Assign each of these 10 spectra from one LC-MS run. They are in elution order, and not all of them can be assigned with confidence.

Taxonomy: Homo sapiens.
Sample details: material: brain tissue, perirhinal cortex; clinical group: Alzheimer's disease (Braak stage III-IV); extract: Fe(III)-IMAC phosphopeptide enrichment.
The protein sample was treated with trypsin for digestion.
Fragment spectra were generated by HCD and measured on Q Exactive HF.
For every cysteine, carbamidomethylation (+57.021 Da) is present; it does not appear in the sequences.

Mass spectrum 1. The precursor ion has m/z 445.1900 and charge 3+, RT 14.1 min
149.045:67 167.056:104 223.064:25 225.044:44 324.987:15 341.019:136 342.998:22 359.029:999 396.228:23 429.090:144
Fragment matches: none
Assignment: not identified

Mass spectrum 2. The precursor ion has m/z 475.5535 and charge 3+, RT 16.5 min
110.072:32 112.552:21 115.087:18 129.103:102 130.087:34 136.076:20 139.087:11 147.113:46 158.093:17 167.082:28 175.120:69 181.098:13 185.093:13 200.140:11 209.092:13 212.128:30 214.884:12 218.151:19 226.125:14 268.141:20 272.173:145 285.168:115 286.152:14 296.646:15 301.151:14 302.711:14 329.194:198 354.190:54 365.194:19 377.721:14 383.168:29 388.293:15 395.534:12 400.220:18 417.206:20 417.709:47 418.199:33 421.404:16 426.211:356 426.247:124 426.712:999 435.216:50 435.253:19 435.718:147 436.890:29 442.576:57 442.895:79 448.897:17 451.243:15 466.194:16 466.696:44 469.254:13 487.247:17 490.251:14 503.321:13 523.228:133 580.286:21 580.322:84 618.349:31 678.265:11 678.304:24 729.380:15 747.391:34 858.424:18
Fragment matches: none
Assignment: no reliable match

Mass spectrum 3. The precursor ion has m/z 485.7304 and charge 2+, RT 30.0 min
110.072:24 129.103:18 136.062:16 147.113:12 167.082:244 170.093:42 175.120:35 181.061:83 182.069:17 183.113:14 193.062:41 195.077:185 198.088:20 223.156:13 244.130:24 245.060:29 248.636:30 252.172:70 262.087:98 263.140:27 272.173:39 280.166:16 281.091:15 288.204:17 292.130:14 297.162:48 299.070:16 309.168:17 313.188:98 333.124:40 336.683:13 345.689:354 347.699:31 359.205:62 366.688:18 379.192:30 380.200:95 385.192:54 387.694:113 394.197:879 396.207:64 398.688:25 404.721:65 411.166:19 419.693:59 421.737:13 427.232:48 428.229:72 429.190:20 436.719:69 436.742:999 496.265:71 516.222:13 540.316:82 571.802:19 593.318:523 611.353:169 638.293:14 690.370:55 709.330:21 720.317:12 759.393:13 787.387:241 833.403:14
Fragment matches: [(175.120, "y1"), (272.173, "y2"), (359.205, "y3"), (496.265, "y4"), (248.636, "y4^2"), (593.318, "y5"), (297.162, "y5^2"), (690.370, "y6"), (345.689, "y6^2"), (429.190, "y7^2"), (281.091, "b2"), (336.683, "y6-H2O^2"), (759.393, "y7-H3PO4"), (380.200, "y7-H3PO4^2"), (183.113, "b2-H3PO4"), (280.166, "b3-H3PO4"), (436.742, "p-H3PO4^2"), (110.072, "imm(H)")]
Assignment: LS[Phospho]PPHSPR
Assignment confidence: 0.99
Modified residues: phosphorylation on S2 | Precursor error: +3.0 ppm | Intensity explained: 42% | Cleavages seen: 7 of 7 | Stretches of unproven order: none

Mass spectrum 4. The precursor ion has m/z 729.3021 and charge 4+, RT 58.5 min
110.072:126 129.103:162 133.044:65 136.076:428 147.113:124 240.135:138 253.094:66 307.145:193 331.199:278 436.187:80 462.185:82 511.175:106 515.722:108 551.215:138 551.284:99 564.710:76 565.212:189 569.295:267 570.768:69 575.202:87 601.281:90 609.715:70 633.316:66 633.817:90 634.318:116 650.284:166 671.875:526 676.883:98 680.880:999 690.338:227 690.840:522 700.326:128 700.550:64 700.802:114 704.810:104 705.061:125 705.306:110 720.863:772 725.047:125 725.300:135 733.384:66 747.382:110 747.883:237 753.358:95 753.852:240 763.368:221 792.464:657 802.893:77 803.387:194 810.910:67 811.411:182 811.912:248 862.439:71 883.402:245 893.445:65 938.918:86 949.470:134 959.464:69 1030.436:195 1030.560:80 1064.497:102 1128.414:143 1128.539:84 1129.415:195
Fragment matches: none
Assignment: no confident match

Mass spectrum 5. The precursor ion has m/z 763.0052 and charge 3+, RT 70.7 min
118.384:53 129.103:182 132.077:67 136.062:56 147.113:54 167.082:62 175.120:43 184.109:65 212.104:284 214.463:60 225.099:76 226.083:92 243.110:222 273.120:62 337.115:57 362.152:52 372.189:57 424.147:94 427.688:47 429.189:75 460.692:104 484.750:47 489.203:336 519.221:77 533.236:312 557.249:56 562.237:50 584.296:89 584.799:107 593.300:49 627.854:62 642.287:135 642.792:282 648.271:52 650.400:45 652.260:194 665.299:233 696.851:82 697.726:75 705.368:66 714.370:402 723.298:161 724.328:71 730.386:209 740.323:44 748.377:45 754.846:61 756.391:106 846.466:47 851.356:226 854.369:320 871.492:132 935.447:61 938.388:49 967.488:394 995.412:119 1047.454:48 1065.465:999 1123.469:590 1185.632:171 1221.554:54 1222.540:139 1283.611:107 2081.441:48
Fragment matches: none
Assignment: not identified

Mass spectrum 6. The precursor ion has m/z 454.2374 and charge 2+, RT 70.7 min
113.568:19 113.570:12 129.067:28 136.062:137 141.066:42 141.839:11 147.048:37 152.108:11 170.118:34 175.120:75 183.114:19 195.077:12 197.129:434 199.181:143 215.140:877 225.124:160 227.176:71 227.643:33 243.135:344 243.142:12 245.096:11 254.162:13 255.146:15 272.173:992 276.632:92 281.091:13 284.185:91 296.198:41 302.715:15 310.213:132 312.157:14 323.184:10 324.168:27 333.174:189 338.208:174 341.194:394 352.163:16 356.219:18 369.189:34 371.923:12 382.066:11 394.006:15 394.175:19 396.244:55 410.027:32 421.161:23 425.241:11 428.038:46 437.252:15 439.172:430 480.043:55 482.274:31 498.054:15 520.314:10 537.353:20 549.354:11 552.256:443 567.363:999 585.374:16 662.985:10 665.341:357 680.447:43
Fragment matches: [(175.120, "y1"), (272.173, "y2"), (552.256, "y4"), (276.632, "y4^2"), (665.341, "y5"), (333.174, "y5^2"), (243.135, "b2"), (356.219, "b3"), (254.162, "y2-H2O"), (255.146, "y2-NH3"), (227.643, "y4-H3PO4^2"), (567.363, "y5-H3PO4"), (284.185, "y5-H3PO4^2"), (324.168, "y5-H2O^2"), (680.447, "y6-H3PO4"), (225.124, "b2-H2O"), (338.208, "b3-H2O"), (425.241, "b4-H3PO4"), (215.140, "a2"), (199.181, "IL-CO internal"), (227.176, "IL internal"), (281.091, "LS[Phospho] internal"), (394.175, "ILS[Phospho] internal")]
Assignment: EILS[Phospho]LPR
Assignment confidence: 0.40
Other contenders: EILS[Phospho]PLR (confidence 0.35)
Two adjacent residues could be the other way round.

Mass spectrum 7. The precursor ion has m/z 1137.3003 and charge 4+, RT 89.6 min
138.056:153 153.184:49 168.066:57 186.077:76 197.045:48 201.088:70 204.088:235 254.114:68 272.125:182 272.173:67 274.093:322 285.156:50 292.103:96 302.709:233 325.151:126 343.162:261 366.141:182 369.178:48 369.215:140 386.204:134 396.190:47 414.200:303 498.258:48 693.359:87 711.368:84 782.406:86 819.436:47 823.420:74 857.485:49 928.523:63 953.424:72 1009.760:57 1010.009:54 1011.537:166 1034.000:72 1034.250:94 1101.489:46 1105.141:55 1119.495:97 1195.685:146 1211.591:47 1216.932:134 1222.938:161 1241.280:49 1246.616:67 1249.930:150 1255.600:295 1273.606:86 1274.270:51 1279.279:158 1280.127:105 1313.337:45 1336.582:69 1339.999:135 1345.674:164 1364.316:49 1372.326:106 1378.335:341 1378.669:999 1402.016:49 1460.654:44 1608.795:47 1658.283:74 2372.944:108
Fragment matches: none
Assignment: not identified

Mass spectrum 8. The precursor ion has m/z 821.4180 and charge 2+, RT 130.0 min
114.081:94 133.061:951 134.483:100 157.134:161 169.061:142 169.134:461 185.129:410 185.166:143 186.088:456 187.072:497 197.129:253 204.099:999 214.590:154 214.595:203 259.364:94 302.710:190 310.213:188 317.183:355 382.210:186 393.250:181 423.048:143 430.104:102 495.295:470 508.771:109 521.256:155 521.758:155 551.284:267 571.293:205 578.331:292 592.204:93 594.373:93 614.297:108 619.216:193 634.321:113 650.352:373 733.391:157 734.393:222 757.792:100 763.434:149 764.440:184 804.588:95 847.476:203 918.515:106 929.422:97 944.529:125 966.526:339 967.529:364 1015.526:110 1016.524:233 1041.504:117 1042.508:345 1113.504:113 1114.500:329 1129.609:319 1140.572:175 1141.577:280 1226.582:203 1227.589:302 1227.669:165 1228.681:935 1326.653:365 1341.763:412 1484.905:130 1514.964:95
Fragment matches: none
Assignment: not identified

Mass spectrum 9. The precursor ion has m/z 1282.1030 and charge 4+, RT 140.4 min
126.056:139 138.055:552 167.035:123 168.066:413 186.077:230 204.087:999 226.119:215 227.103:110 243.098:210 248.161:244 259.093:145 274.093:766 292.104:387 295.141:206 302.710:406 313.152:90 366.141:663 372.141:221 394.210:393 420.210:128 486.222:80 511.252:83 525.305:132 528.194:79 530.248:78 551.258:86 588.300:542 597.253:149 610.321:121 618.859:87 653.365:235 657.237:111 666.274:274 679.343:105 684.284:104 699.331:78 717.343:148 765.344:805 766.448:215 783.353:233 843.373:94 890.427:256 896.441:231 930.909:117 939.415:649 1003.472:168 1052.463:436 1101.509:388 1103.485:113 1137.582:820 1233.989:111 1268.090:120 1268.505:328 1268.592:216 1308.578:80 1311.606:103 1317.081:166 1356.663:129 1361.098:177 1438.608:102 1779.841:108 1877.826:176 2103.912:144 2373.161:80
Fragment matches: none
Assignment: no peptide assigned

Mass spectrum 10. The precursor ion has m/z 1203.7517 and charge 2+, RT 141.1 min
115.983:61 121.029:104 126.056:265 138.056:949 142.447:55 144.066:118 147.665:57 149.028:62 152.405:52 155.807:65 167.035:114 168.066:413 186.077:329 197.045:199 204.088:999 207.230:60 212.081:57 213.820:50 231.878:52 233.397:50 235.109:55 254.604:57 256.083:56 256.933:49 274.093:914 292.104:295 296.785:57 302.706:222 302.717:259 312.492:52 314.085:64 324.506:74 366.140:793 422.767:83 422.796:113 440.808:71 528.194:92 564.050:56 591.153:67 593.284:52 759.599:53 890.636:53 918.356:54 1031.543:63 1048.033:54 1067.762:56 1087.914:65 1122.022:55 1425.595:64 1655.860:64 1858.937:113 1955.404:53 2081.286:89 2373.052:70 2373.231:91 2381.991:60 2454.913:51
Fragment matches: none
Assignment: unidentified